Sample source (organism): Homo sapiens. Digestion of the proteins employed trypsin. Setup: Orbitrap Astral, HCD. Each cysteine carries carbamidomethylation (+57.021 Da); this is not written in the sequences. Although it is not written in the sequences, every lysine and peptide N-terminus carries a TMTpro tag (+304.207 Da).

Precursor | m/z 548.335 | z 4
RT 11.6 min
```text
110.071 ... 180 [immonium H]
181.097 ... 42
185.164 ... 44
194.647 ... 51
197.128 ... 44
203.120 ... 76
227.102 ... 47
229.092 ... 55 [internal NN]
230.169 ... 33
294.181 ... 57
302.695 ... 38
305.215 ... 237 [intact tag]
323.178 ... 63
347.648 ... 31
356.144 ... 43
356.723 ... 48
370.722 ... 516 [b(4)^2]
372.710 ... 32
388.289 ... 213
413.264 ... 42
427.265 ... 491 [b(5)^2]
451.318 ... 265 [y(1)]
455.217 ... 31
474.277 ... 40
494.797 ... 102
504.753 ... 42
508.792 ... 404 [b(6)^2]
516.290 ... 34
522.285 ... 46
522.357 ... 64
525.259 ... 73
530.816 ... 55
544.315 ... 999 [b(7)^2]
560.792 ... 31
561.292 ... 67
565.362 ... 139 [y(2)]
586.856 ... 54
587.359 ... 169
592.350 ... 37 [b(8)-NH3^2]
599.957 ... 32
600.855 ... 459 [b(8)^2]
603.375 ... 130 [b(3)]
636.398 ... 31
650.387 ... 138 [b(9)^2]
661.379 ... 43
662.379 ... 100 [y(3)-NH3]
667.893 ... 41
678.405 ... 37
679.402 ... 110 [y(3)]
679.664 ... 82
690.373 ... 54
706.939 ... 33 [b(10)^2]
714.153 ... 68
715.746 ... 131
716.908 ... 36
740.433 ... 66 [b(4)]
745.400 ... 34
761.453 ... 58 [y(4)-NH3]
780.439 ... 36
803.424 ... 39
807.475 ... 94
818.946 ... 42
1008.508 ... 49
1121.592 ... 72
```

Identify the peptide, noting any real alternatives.
GLQHLYALVLVNNK - 99%

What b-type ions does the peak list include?
b3, b4, b5, b6, b7, b8, b9 and b10.

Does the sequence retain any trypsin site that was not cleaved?
No missed sites.